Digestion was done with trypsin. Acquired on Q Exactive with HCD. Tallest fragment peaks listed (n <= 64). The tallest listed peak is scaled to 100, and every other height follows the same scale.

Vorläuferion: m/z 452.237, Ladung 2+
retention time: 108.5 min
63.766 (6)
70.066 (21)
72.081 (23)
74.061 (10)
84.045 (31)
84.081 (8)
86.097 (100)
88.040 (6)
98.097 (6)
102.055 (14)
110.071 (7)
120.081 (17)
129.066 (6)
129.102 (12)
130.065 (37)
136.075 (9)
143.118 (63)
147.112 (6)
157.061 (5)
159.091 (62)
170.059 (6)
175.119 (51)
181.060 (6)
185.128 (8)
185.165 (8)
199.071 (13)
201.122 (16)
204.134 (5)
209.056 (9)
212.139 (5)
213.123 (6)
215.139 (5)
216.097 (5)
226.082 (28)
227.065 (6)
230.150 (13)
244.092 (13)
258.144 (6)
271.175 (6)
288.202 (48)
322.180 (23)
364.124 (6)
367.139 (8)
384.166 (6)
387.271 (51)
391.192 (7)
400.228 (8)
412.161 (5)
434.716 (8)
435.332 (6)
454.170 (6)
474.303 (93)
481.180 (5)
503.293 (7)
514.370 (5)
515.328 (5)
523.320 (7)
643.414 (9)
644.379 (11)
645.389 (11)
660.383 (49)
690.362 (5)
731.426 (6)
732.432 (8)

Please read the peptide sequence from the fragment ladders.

Precursor m/z 452.237 at 2+ works out to 902.459 Da neutral mass.

y series, reading in from the C-terminus, initial value water plus a proton (19.018):
y1 175.119: +156.101 = R
y2 288.202: +113.083 = L/I
y3 387.271: +99.069 = V
y4 474.303: +87.032 = S
y5 660.383: +186.080 = W
Between the last y ion and the whole peptide (MH+): 243.08 = a gap that may be D + Q, or E + N, or G + W (this step gives no order)

From these steps alone: <243.08>WSVLR. L stands for leucine or isoleucine, which have the same mass.

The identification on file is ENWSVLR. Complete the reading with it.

EN weighs 243.086, for the gap of 243.08.
Whole peptide: calculated 902.461 Da, measured 902.459.

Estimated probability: 0.98
Annotated peaks: 175.119 = y1 | 288.202 = y2 | 387.271 = y3 | 474.303 = y4 | 660.383 = y5 | 244.092 = b2 | 271.175 = y2-NH3 | 322.180 = y5-NH3 2+ | 226.082 = b2-H2O | 227.065 = b2-NH3 | 412.161 = b3-H2O | 102.055 = a1 | 216.097 = a2 | 72.081 = immonium V | 84.045 = immonium E-H2O | 86.097 = immonium L/I | 159.091 = immonium W